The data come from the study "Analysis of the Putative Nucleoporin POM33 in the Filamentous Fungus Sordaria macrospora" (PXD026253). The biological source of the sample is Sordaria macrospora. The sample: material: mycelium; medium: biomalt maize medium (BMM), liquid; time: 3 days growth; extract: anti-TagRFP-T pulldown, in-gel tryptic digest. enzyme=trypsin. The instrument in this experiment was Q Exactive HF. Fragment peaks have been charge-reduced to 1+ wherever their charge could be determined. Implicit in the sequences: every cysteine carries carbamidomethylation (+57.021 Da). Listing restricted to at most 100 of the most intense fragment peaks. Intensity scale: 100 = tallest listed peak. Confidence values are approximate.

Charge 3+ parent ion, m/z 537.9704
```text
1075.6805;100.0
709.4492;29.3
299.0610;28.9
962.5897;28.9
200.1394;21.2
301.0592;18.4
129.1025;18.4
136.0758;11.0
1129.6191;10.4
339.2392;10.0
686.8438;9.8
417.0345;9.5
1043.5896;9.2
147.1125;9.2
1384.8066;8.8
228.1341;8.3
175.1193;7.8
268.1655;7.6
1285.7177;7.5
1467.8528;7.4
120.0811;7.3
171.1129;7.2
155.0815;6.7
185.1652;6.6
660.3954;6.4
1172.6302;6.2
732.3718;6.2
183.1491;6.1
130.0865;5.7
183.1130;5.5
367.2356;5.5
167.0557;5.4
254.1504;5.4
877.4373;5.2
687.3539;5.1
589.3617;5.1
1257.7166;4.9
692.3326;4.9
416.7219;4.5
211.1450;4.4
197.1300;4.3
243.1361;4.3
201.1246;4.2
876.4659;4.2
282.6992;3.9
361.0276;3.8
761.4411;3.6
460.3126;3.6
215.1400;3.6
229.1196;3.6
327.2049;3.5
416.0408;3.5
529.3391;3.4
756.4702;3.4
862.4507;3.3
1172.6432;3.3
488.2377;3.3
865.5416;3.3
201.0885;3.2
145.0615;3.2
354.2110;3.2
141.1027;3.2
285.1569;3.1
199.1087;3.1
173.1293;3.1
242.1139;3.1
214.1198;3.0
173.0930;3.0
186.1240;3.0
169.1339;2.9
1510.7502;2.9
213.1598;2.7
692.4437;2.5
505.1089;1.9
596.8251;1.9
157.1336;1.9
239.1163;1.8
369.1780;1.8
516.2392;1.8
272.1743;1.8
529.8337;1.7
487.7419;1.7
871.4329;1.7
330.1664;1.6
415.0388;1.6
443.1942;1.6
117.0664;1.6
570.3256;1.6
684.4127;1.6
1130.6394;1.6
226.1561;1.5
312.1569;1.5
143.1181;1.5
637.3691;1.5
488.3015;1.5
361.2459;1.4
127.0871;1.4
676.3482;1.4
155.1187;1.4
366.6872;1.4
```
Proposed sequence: NIVLESAETGRPVVK
Conf.: 90%
Lower-ranked matches: nothing close
Modified residues: none
Chemical formula: C70H122N20O23
Calculated mass: 1610.8992 Da
Error: -6.1 ppm
Backbone bonds with an ion: 7 of 14
Source protein: Phospholipid-transporting ATPase (SMACR_02663, A0A8S9A000)
Position in protein: 804-818
Organism: Sordaria macrospora
Order not shown by the fragments: N1-I2, S6-E8, T9-P12
Identified fragments:
  200.1394 a2
  129.1025 y1-18
  1043.5896 y10
  147.1125 y1
  228.1341 b2
  1285.7177 y12
  1172.6302 y11
  130.0865 y1-17
  327.2049 b3
  756.4702 y7
  173.1293 y3^2